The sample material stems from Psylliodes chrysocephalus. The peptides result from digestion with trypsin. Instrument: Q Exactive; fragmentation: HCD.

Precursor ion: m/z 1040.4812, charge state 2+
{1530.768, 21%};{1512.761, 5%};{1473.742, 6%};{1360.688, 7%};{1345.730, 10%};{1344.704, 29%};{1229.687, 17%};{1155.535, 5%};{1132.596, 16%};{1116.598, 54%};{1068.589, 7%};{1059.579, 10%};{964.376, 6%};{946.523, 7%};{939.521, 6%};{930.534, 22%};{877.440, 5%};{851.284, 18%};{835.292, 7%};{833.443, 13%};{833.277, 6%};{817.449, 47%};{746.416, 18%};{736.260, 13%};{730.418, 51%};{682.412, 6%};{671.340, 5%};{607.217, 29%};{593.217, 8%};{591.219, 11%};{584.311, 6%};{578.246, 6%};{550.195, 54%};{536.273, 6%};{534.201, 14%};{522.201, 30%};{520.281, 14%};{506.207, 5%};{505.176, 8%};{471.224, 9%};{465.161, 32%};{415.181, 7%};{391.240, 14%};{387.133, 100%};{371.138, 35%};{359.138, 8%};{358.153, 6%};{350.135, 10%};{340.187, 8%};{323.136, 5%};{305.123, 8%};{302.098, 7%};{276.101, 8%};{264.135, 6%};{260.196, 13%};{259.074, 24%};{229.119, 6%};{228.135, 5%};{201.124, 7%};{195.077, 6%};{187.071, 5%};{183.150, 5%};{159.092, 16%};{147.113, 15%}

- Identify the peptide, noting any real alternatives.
  [Gln->pyro-Glu]-QM[Oxidation]QYGEDLGELSPIEMLK
P(correct): 99%

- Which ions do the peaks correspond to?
  387.133 → b3+
550.195 → b4+
1116.598 → y10+
730.418 → y6+
817.449 → y7+
465.161 → internal YGED
522.201 → a4+
607.217 → b5+
1344.704 → y12+
259.074 → b2+
930.534 → y8+
1530.768 → y14+
851.284 → b7+
1229.687 → y11+
147.113 → y1+
520.281 → y4+
391.240 → y3+
736.260 → b6+
260.196 → y2+
1059.579 → y9+
350.135 → internal YGE
471.224 → internal PIEM
276.101 → internal M[Oxidation]Q
359.138 → a3+
340.187 → internal PIE
302.098 → internal GED
415.181 → internal GEDL
201.124 → internal LS
833.277 → b7-H2O+
195.077 → b2-CH4SO+
584.311 → internal PIEML
964.376 → b8+
229.119 → internal DL
1473.742 → y13+
323.136 → b3-CH4SO+
1512.761 → y14-H2O+
187.071 → internal GE

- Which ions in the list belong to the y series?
  y1, y2, y3, y4, y6, y7, y8, y9, y10, y11, y12, y13 and y14.

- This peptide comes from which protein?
  Uncharacterized protein (PSYICH_LOCUS1702, A0A9P0CBI3), residues 239 to 256.